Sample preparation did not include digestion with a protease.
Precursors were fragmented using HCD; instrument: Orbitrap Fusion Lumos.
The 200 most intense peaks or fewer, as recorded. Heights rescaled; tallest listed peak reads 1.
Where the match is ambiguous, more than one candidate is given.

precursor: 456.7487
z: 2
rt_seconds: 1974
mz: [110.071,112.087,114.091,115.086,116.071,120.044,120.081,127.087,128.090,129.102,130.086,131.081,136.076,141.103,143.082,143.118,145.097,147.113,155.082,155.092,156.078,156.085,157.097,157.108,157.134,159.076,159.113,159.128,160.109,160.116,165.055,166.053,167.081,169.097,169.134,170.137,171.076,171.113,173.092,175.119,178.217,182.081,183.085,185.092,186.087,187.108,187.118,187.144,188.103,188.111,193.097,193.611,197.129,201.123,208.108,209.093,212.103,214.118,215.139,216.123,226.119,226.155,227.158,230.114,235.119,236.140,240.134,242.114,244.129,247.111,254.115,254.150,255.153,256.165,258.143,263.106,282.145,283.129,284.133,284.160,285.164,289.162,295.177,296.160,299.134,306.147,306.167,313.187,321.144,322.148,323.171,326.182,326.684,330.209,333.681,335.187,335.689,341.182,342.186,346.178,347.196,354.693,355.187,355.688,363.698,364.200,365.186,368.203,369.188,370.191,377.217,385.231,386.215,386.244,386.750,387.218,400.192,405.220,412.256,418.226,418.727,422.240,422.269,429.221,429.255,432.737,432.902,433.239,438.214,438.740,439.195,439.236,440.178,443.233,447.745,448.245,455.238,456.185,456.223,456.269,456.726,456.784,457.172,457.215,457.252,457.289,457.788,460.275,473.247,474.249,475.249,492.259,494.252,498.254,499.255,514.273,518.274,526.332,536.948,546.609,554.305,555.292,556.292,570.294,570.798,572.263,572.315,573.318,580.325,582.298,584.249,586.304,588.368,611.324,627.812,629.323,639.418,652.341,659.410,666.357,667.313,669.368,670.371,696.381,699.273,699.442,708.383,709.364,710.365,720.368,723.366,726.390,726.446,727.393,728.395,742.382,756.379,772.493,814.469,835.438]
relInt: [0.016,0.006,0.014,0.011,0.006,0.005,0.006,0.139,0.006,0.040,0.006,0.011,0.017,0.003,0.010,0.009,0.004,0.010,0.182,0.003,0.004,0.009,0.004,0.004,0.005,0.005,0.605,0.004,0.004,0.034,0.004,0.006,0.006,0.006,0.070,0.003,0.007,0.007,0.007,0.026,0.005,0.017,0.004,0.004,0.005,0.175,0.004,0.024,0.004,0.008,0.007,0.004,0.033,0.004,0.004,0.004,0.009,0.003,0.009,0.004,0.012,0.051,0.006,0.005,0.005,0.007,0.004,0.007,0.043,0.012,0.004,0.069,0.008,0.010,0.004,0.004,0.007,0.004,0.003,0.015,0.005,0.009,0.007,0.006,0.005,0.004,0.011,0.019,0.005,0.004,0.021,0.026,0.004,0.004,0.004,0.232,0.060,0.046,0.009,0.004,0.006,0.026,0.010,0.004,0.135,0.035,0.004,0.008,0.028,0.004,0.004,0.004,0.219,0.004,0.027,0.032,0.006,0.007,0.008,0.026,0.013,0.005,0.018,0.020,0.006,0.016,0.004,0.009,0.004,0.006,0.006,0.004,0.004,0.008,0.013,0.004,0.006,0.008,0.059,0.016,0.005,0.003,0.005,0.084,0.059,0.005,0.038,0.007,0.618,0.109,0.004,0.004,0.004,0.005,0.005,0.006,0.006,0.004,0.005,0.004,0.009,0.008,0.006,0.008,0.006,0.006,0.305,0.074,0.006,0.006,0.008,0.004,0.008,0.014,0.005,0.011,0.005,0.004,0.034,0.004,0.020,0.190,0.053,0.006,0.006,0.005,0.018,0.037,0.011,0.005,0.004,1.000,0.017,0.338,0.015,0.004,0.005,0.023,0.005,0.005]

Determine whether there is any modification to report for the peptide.
No, none.

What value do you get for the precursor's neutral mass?
911.483 Da, where the mass equals 2 times (m/z − 1.00728).

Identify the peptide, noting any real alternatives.
SVGPVSPNR 99%

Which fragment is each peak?
112.087,imm. R-NH3
127.087,internal-GP-CO
128.090,internal-GP-CO isotope
129.102,internal-VG-CO
155.082,internal-GP
156.085,internal-GP isotope
157.097,internal-VG
157.108,y1-H2O
159.113,a2
160.116,a2 isotope
167.081,internal-SP-H2O
169.097,b2-H2O
169.134,internal-PV-CO
170.137,internal-PV-CO isotope
175.119,y1
185.092,internal-SP
187.108,b2
197.129,internal-PV
212.103,internal-PN
226.119,b3-H2O
244.129,b3
254.150,internal-VGP
255.153,internal-VGP isotope
284.160,internal-PVS
285.164,internal-PVS isotope
289.162,y2
299.134,internal-SPN
313.187,a4
323.171,b4-H2O
326.182,y6-H2O^2
326.684,y6-H2O^2 isotope
335.187,y6^2
335.689,y6^2 isotope
341.182,b4
342.186,b4 isotope
354.693,y7-H2O^2
355.187,y7-NH3^2
355.688,y7-NH3^2 isotope
363.698,y7^2
364.200,y7^2 isotope
368.203,y3-H2O
369.188,y3-NH3
370.191,y3-NH3 isotope
386.215,y3
387.218,y3 isotope
422.240,b5-H2O
447.745,prec-H2O^2
448.245,prec-H2O^2 isotope
455.238,y4-H2O
473.247,y4
474.249,y4 isotope
475.249,y4 2nd isotope
554.305,y5-H2O
555.292,y5-NH3
556.292,y5-NH3 isotope
572.315,y5
573.318,y5 isotope
652.341,y6-NH3
669.368,y6
670.371,y6 isotope
708.383,y7-H2O
709.364,y7-NH3
710.365,y7-NH3 isotope
720.368,b8-H2O
726.390,y7
727.393,y7 isotope
728.395,y7 2nd isotope

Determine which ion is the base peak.
For m/z 726.390, the assignment is y7: the last 7 residues (GPVSPNR), charge 1+.

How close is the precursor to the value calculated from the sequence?
The error is +0.4 ppm, given a calculated m/z of 456.7485.

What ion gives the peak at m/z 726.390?
m/z 726.390 is labelled y7, which refers to the last 7 residues (GPVSPNR), charge 1+.

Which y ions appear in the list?
y1, y2, y3, y4, y5, y6 and y7.